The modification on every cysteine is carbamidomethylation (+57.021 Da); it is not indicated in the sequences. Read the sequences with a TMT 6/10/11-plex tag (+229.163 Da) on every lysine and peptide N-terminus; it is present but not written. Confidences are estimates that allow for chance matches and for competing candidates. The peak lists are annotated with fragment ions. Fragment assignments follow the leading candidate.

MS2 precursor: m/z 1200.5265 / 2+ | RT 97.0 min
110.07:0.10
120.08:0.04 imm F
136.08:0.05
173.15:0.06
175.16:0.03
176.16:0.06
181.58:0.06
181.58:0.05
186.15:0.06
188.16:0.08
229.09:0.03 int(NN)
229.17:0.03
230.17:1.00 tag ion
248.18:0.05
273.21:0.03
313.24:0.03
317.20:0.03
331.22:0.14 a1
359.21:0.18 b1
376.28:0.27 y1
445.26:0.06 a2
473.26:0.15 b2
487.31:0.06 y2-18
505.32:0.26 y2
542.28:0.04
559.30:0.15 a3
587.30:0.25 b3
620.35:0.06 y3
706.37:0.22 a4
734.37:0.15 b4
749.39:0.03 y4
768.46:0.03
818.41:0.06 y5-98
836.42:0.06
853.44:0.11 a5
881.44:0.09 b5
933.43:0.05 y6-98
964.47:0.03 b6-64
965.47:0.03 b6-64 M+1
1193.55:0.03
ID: ENNFFM[Oxidation]NNLDS[Phospho]EDEK
Chance of being right: 99%
Modified residues: oxidation on M6 and phosphorylation on S11
Molecular formula: C93[13C]8H153N22[15N]2O39PS
Calculated monoisotopic mass: 2399.0394 Da
Mass error: -0.4 ppm
Intensity explained: 80%
Protein's organism: Plasmodium falciparum
Order not fixed by the main ion series: M6-S11

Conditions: Sample origin: Plasmodium falciparum 3D7. Sample conditions: strain: 3D7 DiCre PP7-HA:loxP; material: schizonts (saponin-lysed parasite pellet); medium: RPMI 1640 with Albumax II in human erythrocytes; extract: SMOAC phosphopeptide enrichment, basic reversed-phase fractionation; tmt channels: vehicle (DMSO) vs rapamycin-induced PP7 disruption, 5 each; fraction: fraction 4. Cleavage enzyme: trypsin. Spectra were acquired by HCD fragmentation; the instrument was Orbitrap Eclipse.